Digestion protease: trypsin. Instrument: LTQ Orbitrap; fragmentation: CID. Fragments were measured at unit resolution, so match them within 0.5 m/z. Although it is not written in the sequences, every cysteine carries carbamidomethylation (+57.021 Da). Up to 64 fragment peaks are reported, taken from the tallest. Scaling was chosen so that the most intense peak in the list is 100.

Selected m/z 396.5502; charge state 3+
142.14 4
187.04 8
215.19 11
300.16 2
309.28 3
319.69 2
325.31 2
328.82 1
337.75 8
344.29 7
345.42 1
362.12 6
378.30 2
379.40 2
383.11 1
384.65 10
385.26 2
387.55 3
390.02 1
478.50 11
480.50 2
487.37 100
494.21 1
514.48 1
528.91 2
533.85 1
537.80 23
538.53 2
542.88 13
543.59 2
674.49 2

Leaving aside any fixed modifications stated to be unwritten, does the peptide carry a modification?
Negative.

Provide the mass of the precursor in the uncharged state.
Subtract 1.00728 from the m/z and multiply the result by 3: 1186.629 Da.

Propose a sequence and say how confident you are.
{"ITWLGHSAFR": "almost certain"}

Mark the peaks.
b2 = 215.19; y5 2+ = 309.28; y6 2+ = 337.75; y8-H2O 2+ = 478.50; y8 2+ = 487.37; y9-H2O 2+ = 528.91; y9 2+ = 537.80; y6 = 674.49